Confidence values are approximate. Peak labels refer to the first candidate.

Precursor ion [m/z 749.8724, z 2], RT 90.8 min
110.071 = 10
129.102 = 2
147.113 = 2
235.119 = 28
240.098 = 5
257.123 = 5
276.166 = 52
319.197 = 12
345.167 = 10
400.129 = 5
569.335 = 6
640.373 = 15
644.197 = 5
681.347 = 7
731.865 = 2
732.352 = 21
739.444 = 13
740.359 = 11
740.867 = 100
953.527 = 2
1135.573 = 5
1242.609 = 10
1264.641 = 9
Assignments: 147.113 [y1 +K], 319.197 [y3 +TA], 569.335 [y5 +HL], 640.373 [y6 +A], 739.444 [y7 +V], 953.527 [y9 +DV], 1242.609 [y11 +C(+57.02)E], 257.123 [b2 +QQ], 129.102 [y1-H2O], 240.098 [b2-NH3], 400.129 [b3-NH3], 644.197 [b5-NH3], 740.867 [p-H2O++], 110.071 [immonium H]
Match: QQC(+57.02)EDVVAHLTAK (prob. 0.99)
Chemical formula: C62H103N19O22S | Calculated mass: 1497.7246 Da | Cleavages seen: 7 of 12 | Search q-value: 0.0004 | Source protein: ATP-dependent RNA helicase, specific for 23S rRNA (dbpA, Q88D75) | Location: 255-267 | Protein's organism: Pseudomonas putida

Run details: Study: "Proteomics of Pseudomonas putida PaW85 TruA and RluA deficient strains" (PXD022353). The sample was sourced from Pseudomonas putida KT2440. Recorded for this sample: strain: PaW85 (KT2440 isogenic); material: whole cells; genotype: wild type; medium: M9 glucose + casamino acids; time: mid-log phase. Digest: trypsin. MS instrument: LTQ Orbitrap XL.